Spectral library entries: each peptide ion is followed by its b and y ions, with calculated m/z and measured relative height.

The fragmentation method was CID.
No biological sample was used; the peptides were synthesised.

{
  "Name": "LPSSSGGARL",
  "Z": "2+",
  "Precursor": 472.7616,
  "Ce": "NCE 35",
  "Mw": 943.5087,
  "peaks": {"132.102": [0.01, "y1"], "211.144": [0.07, "b2"], "237.145": [0.01, "y5^2+"], "280.661": [0.01, "y6^2+"], "288.203": [0.01, "y2"], "298.176": [0.02, "b3"], "324.177": [0.01, "y7^2+"], "359.240": [0.04, "y3"], "367.693": [0.02, "y8^2+"], "385.208": [0.02, "b4"], "407.214": [0.12, "b9^2+"], "416.220": [1.00, "y9^2+"], "416.262": [1.00, "y4"], "473.283": [0.01, "y5"], "529.262": [0.01, "b6"], "560.315": [0.11, "y6"], "586.283": [0.01, "b7"], "647.347": [0.11, "y7"], "657.320": [0.01, "b8"], "734.379": [0.24, "y8"], "813.421": [0.01, "b9"], "831.432": [0.05, "y9"]}
}

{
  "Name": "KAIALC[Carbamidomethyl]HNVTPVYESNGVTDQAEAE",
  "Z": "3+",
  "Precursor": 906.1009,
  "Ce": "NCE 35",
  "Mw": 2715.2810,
  "peaks": {"313.223": [0.01, "b3"], "329.191": [0.01, "b6^2+"], "348.140": [0.02, "y3"], "384.261": [0.02, "b4"], "419.177": [0.02, "y4"], "454.742": [0.02, "b8^2+"], "497.345": [0.03, "b5"], "504.276": [0.08, "b9^2+"], "547.236": [0.02, "y5"], "554.800": [0.34, "b10^2+"], "603.327": [0.03, "b11^2+"], "652.861": [0.28, "b12^2+"], "657.375": [0.01, "b6"], "662.263": [0.04, "y6"], "734.392": [0.28, "b13^2+"], "763.310": [0.17, "y7"], "794.434": [0.02, "b7"], "798.914": [0.30, "b14^2+"], "842.430": [0.14, "b15^2+"], "862.379": [0.07, "y8"], "899.451": [0.02, "b16^2+"], "908.477": [0.01, "b8"], "919.400": [0.03, "y9"], "927.962": [0.03, "b17^2+"], "977.496": [0.70, "b18^2+"], "1007.545": [0.03, "b9"], "1028.020": [0.16, "b19^2+"], "1030.464": [0.02, "y19^2+"], "1033.443": [0.05, "y10"], "1085.533": [0.16, "b20^2+"], "1108.593": [0.06, "b10"], "1110.479": [0.03, "y20^2+"], "1120.475": [0.11, "y11"], "1149.563": [0.23, "b21^2+"], "1185.081": [0.43, "b22^2+"], "1202.540": [0.03, "y22^2+"], "1205.646": [0.01, "b11"], "1249.518": [1.00, "y12"], "1249.603": [1.00, "b23^2+"], "1285.121": [0.30, "b24^2+"], "1294.600": [0.02, "y24^2+"], "1304.714": [0.01, "b12"], "1412.581": [0.09, "y13"], "1467.778": [0.01, "b13"], "1511.650": [0.01, "y14"], "1596.820": [0.01, "b14"], "1608.702": [0.10, "y15"], "1683.852": [0.01, "b15"], "1709.750": [0.02, "y16"], "1953.985": [0.01, "b18"]}
}

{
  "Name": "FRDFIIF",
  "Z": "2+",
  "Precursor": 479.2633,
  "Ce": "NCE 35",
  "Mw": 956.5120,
  "peaks": {"166.086": [0.32, "y1"], "279.170": [0.18, "y2"], "304.177": [0.01, "b2"], "340.182": [0.02, "b5^2+"], "392.254": [0.02, "y3"], "396.724": [0.37, "b6^2+"], "419.204": [0.02, "b3"], "539.323": [0.01, "y4"], "566.272": [0.03, "b4"], "654.350": [0.01, "y5"], "679.356": [0.37, "b5"], "792.440": [1.00, "b6"], "810.451": [0.02, "y6"]}
}

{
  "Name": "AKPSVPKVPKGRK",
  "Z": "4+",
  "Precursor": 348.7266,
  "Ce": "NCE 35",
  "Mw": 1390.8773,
  "peaks": {"147.113": [0.01, "y1"], "149.100": [0.01, "b3^2+"], "163.448": [0.01, "y4^3+"], "180.621": [0.01, "y3^2+"], "192.616": [0.01, "b4^2+"], "200.139": [0.04, "b2"], "242.150": [0.01, "b5^2+"], "244.669": [0.01, "y4^2+"], "269.841": [0.01, "b8^3+"], "290.676": [0.01, "b6^2+"], "293.195": [0.03, "y5^2+"], "297.192": [0.01, "b3"], "302.192": [0.01, "b9^3+"], "303.871": [0.15, "y8^3+"], "336.894": [0.01, "y9^3+"], "342.729": [0.01, "y6^2+"], "360.235": [0.02, "y3"], "384.224": [0.01, "b4"], "398.256": [1.00, "y11^3+"], "404.258": [0.01, "b8^2+"], "406.777": [0.01, "y7^2+"], "415.931": [0.01, "b12^3+"], "440.954": [0.02, "y12^3+"], "452.784": [0.01, "b9^2+"], "455.303": [0.30, "y8^2+"], "483.293": [0.01, "b5"], "488.330": [0.01, "y4"], "504.837": [0.03, "y9^2+"], "516.832": [0.01, "b10^2+"], "545.343": [0.01, "b11^2+"], "548.353": [0.04, "y10^2+"], "580.345": [0.01, "b6"], "585.383": [0.02, "y5"], "596.880": [0.01, "y11^2+"], "684.452": [0.01, "y6"], "708.440": [0.01, "b7"], "807.509": [0.01, "b8"]}
}

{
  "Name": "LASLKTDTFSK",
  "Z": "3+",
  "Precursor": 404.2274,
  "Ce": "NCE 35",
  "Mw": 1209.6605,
  "peaks": {"147.113": [0.01, "y1"], "185.128": [0.10, "b2"], "191.110": [0.01, "y3^2+"], "234.145": [0.01, "y2"], "241.634": [0.01, "y4^2+"], "257.173": [0.01, "b5^2+"], "272.160": [0.01, "b3"], "299.148": [0.01, "y5^2+"], "307.697": [0.01, "b6^2+"], "349.671": [0.01, "y6^2+"], "365.211": [0.01, "b7^2+"], "381.213": [0.01, "y3"], "385.245": [0.01, "b4"], "413.719": [0.01, "y7^2+"], "470.261": [0.01, "y8^2+"], "482.261": [0.01, "y4"], "489.269": [0.01, "b9^2+"], "513.340": [0.01, "b5"], "513.777": [1.00, "y9^2+"], "532.785": [0.01, "b10^2+"], "549.295": [0.28, "y10^2+"], "597.288": [0.01, "y5"], "614.387": [0.01, "b6"], "698.336": [0.01, "y6"], "729.414": [0.01, "b7"], "826.430": [0.01, "y7"], "830.462": [0.01, "b8"], "977.530": [0.01, "b9"]}
}

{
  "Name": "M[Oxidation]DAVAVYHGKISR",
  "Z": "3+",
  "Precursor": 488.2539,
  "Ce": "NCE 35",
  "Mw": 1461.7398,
  "peaks": {"175.119": [0.01, "y1"], "188.121": [0.01, "y3^2+"], "252.169": [0.01, "y4^2+"], "262.151": [0.01, "y2"], "263.070": [0.15, "b2"], "280.679": [0.01, "y5^2+"], "334.107": [0.18, "b3"], "349.209": [0.03, "y6^2+"], "375.235": [0.03, "y3"], "430.741": [0.15, "y7^2+"], "433.175": [0.12, "b4"], "452.205": [0.20, "b8^2+"], "480.275": [0.25, "y8^2+"], "480.716": [0.06, "b9^2+"], "503.330": [0.01, "y4"], "504.212": [0.02, "b5"], "515.793": [1.00, "y9^2+"], "560.352": [0.05, "y5"], "565.327": [0.71, "y10^2+"], "600.846": [0.60, "y11^2+"], "601.305": [0.60, "b11^2+"], "603.281": [0.03, "b6"], "644.821": [0.02, "b12^2+"], "658.359": [0.20, "y12^2+"], "697.410": [0.02, "y6"], "766.344": [0.01, "b7"], "860.474": [0.01, "y7"], "903.403": [0.01, "b8"], "959.542": [0.01, "y8"], "1030.579": [0.01, "y9"]}
}

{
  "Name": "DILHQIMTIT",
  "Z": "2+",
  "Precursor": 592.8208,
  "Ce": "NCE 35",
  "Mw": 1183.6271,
  "peaks": {"229.118": [0.01, "b2"], "233.150": [0.06, "y2"], "304.164": [0.01, "b5^2+"], "334.197": [0.05, "y3"], "342.202": [0.01, "b3"], "360.706": [0.01, "b6^2+"], "426.226": [0.01, "b7^2+"], "465.238": [0.08, "y4"], "476.750": [0.20, "b8^2+"], "479.261": [0.01, "b4"], "533.292": [1.00, "b9^2+"], "535.307": [0.01, "y9^2+"], "578.322": [0.01, "y5"], "607.320": [0.01, "b5"], "706.380": [0.01, "y6"], "720.404": [0.15, "b6"], "843.439": [0.01, "y7"], "851.444": [0.24, "b7"], "952.492": [0.38, "b8"], "956.523": [0.01, "y8"], "1065.576": [0.04, "b9"], "1069.607": [0.01, "y9"]}
}

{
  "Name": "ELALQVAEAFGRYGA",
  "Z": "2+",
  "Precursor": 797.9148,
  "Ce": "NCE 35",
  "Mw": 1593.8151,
  "peaks": {"243.134": [0.02, "b2"], "310.140": [0.25, "y3"], "314.171": [0.06, "b3"], "371.188": [0.02, "y7^2+"], "427.255": [0.06, "b4"], "466.241": [0.27, "y4"], "471.227": [0.01, "y9^2+"], "523.262": [1.00, "y5"], "555.314": [0.10, "b5"], "584.791": [0.02, "y11^2+"], "641.333": [0.05, "y12^2+"], "643.349": [0.93, "b12^2+"], "654.382": [0.26, "b6"], "670.331": [0.67, "y6"], "676.852": [0.02, "y13^2+"], "724.880": [0.85, "b13^2+"], "725.419": [0.85, "b7"], "733.394": [0.02, "y14^2+"], "741.368": [0.55, "y7"], "753.391": [0.75, "b14^2+"], "854.462": [0.20, "b8"], "870.410": [0.43, "y8"], "925.499": [0.36, "b9"], "941.448": [0.81, "y9"], "1040.516": [0.42, "y10"], "1072.567": [0.49, "b10"], "1129.589": [0.17, "b11"], "1168.575": [0.26, "y11"], "1281.659": [0.08, "y12"], "1285.690": [0.78, "b12"], "1352.696": [0.05, "y13"], "1448.753": [0.01, "b13"], "1465.780": [0.01, "y14"], "1505.775": [0.01, "b14"]}
}

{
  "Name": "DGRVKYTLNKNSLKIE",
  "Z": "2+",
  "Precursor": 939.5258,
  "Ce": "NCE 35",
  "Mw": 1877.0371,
  "peaks": {"329.157": [0.02, "b3"], "389.239": [0.04, "y3"], "428.225": [0.01, "b4"], "467.261": [0.01, "b8^2+"], "473.272": [0.01, "y8^2+"], "502.324": [0.02, "y4"], "524.283": [0.01, "b9^2+"], "529.814": [0.01, "y9^2+"], "556.320": [0.07, "b5"], "580.338": [0.01, "y10^2+"], "588.330": [0.02, "b10^2+"], "589.356": [0.03, "y5"], "645.352": [0.02, "b11^2+"], "661.869": [0.01, "y11^2+"], "688.868": [0.07, "b12^2+"], "703.398": [0.05, "y6"], "719.383": [0.04, "b6"], "745.410": [0.23, "b13^2+"], "775.451": [0.01, "y13^2+"], "809.457": [0.66, "b14^2+"], "820.431": [0.03, "b7"], "831.493": [0.04, "y7"], "853.502": [0.05, "y14^2+"], "865.999": [1.00, "b15^2+"], "882.012": [0.74, "y15^2+"], "933.515": [0.01, "b8"], "945.536": [0.01, "y8"], "1047.558": [0.06, "b9"], "1058.620": [0.03, "y9"], "1159.668": [0.05, "y10"], "1175.653": [0.11, "b10"], "1289.696": [0.05, "b11"], "1322.731": [0.03, "y11"], "1376.728": [0.02, "b12"], "1450.826": [0.01, "y12"], "1489.812": [0.07, "b13"], "1549.895": [0.01, "y13"], "1617.907": [0.01, "b14"]}
}

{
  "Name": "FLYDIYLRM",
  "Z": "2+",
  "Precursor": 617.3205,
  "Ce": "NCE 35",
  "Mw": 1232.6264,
  "peaks": {"261.160": [0.29, "b2"], "306.159": [0.20, "y2"], "348.199": [0.01, "y5^2+"], "419.243": [0.20, "y3"], "424.223": [0.09, "b3"], "487.244": [0.11, "y7^2+"], "539.250": [0.18, "b4"], "542.795": [0.82, "b8^2+"], "582.307": [0.68, "y4"], "652.334": [0.25, "b5"], "695.391": [0.19, "y5"], "810.418": [0.38, "y6"], "815.397": [0.09, "b6"], "928.482": [0.12, "b7"], "973.481": [1.00, "y7"], "1084.583": [0.18, "b8"], "1086.565": [0.02, "y8"]}
}

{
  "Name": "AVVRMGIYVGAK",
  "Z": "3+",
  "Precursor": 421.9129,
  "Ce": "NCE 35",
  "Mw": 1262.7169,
  "peaks": {"147.113": [0.01, "y1"], "171.113": [0.07, "b2"], "218.150": [0.01, "y2"], "269.155": [0.03, "y5^2+"], "270.181": [0.01, "b3"], "275.171": [0.02, "y3"], "279.165": [0.01, "b5^2+"], "307.676": [0.02, "b6^2+"], "325.697": [0.01, "y6^2+"], "354.208": [0.01, "y7^2+"], "364.218": [0.04, "b7^2+"], "374.240": [0.02, "y4"], "426.282": [0.01, "b4"], "445.749": [0.02, "b8^2+"], "495.284": [0.02, "b9^2+"], "497.779": [0.02, "y9^2+"], "537.303": [0.06, "y5"], "547.313": [1.00, "y10^2+"], "557.323": [0.01, "b5"], "559.313": [0.01, "b11^2+"], "596.847": [0.04, "y11^2+"], "614.344": [0.01, "b6"], "650.387": [0.01, "y6"], "707.409": [0.01, "y7"], "727.428": [0.02, "b7"], "838.449": [0.01, "y8"], "890.492": [0.01, "b8"]}
}

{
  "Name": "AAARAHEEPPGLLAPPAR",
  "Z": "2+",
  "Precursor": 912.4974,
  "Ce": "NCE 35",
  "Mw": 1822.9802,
  "peaks": {"343.209": [0.01, "y3"], "370.220": [0.04, "b4"], "440.262": [0.11, "y4"], "441.257": [0.05, "b5"], "446.274": [0.01, "y9^2+"], "467.230": [0.01, "b9^2+"], "511.299": [0.03, "y5"], "515.757": [0.01, "b10^2+"], "544.268": [0.02, "b11^2+"], "559.322": [0.01, "y11^2+"], "578.316": [0.09, "b6"], "600.810": [0.01, "b12^2+"], "623.843": [0.01, "y12^2+"], "624.383": [0.02, "y6"], "657.352": [0.03, "b13^2+"], "692.373": [0.03, "y13^2+"], "692.870": [0.03, "b14^2+"], "707.358": [0.28, "b7"], "727.891": [0.01, "y14^2+"], "737.467": [0.02, "y7"], "741.397": [0.02, "b15^2+"], "794.488": [0.03, "y8"], "805.942": [0.05, "y15^2+"], "825.442": [0.03, "b17^2+"], "836.401": [0.74, "b8"], "841.460": [0.04, "y16^2+"], "876.979": [0.04, "y17^2+"], "891.541": [0.13, "y9"], "933.454": [0.01, "b9"], "988.594": [1.00, "y10"], "1030.506": [0.01, "b10"], "1087.528": [0.02, "b11"], "1117.636": [0.23, "y11"], "1200.612": [0.02, "b12"], "1246.679": [0.05, "y12"], "1313.696": [0.05, "b13"], "1383.738": [0.08, "y13"], "1384.733": [0.26, "b14"], "1454.775": [0.08, "y14"], "1481.786": [0.01, "b15"], "1578.839": [0.01, "b16"], "1610.876": [0.01, "y15"], "1649.876": [0.04, "b17"]}
}

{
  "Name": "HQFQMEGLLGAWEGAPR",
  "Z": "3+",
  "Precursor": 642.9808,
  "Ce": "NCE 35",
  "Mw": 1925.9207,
  "peaks": {"207.100": [0.01, "b3^2+"], "265.140": [0.01, "y5^2+"], "266.125": [0.01, "b2"], "272.172": [0.28, "y2"], "343.209": [0.19, "y3"], "358.180": [0.13, "y6^2+"], "393.698": [0.01, "y7^2+"], "400.230": [0.28, "y4"], "401.171": [0.06, "b6^2+"], "413.193": [0.01, "b3"], "422.209": [0.01, "y8^2+"], "478.751": [0.04, "y9^2+"], "486.224": [0.08, "b8^2+"], "529.273": [0.14, "y5"], "535.293": [0.01, "y10^2+"], "541.252": [0.02, "b4"], "542.766": [0.22, "b9^2+"], "563.804": [0.01, "y11^2+"], "571.277": [0.11, "b10^2+"], "606.795": [0.25, "b11^2+"], "628.325": [0.03, "y12^2+"], "693.845": [0.01, "y13^2+"], "699.835": [0.19, "b12^2+"], "715.352": [0.17, "y6"], "757.875": [0.02, "y14^2+"], "764.356": [0.46, "b13^2+"], "786.389": [0.07, "y7"], "792.867": [0.36, "b14^2+"], "801.335": [0.02, "b6"], "828.385": [1.00, "b15^2+"], "831.409": [0.01, "y15^2+"], "843.411": [0.22, "y8"], "858.356": [0.04, "b7"], "876.912": [0.03, "b16^2+"], "895.438": [0.01, "y16^2+"], "956.495": [0.02, "y9"], "971.440": [0.09, "b8"], "1069.579": [0.01, "y10"], "1084.524": [0.02, "b9"], "1126.600": [0.01, "y11"], "1141.546": [0.01, "b10"], "1212.583": [0.04, "b11"]}
}

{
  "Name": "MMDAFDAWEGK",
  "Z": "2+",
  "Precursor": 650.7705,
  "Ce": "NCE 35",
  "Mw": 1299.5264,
  "peaks": {"204.134": [0.04, "y2"], "263.088": [0.17, "b2"], "333.177": [0.08, "y3"], "353.164": [0.01, "y6^2+"], "378.115": [0.21, "b3"], "426.698": [0.01, "y7^2+"], "449.152": [0.18, "b4"], "462.217": [0.01, "y8^2+"], "519.256": [0.19, "y4"], "585.250": [0.08, "y10^2+"], "590.293": [0.14, "y5"], "596.221": [0.16, "b5"], "705.320": [0.38, "y6"], "711.248": [0.09, "b6"], "782.285": [0.08, "b7"], "852.389": [0.51, "y7"], "923.426": [0.23, "y8"], "968.364": [0.07, "b8"], "1038.453": [1.00, "y9"], "1097.407": [0.09, "b9"], "1154.428": [0.03, "b10"], "1169.493": [0.14, "y10"]}
}